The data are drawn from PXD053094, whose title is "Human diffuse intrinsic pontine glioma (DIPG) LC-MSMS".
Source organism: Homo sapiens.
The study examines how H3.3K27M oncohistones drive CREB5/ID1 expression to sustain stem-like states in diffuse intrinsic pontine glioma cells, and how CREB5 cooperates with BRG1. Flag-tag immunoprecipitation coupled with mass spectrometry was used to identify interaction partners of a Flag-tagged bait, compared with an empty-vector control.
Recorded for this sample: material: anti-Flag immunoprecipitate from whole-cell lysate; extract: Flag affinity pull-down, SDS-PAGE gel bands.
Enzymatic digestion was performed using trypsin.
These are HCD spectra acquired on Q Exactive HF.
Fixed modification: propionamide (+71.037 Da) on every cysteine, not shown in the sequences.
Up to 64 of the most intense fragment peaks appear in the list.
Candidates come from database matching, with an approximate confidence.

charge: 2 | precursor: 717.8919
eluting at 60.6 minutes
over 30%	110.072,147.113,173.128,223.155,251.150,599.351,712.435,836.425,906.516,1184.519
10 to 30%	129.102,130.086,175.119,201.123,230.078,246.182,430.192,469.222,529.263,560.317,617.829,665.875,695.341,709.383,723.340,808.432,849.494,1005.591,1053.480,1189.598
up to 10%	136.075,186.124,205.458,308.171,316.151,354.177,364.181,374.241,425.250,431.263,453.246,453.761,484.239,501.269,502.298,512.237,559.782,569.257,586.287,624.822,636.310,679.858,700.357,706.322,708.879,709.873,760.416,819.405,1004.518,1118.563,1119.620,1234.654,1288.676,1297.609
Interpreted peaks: 147.113: y1 +K, 246.182: y2 +V, 374.241: y4 +GA, 431.263: y5 +G, 502.298: y6 +A, 599.351: y7 +P, 712.435: y8 +L, 849.494: y9 +H, 425.250: y9^2, 906.516: y10 +G, 453.761: y10^2, 1005.591: y11 +V, 1119.620: y12 +N, 560.317: y12^2, 1234.654: y13 +D, 617.829: y13^2, 201.123: b2 +SL, 316.151: b3 +D, 430.192: b4 +N, 529.263: b5 +V, 586.287: b6 +G, 723.340: b7 +H, 836.425: b8 +L, 1004.518: b10 +PA, 1118.563: b12 +GG, 559.782: b12^2, 1189.598: b13 +A, 1288.676: b14 +V, 129.102: y1-18, 130.086: y1-17, 512.237: b5-17, 569.257: b6-17, 706.322: b7-17, 819.405: b8-17, 173.128: a2, 501.269: a5, 808.432: a8, 708.879: parent-18^2, 709.383: parent-17^2, 223.155: internal-HL-28, 230.078: internal-DN, 251.150: internal-HL, 308.171: internal-GHL, 354.177: internal-PAGGA, 453.246: internal-PAGGAV, 110.072: immonium H
Shortlist: {"SLDNVGHLPAGGAVK": 0.99}
PTMs: none | Precursor mass error: +4.6 ppm | Bonds covered: 13 of 14 | Taxon: Homo sapiens | Precursor neutral mass: 1433.769 Da | Specificity: one end was not made by the enzyme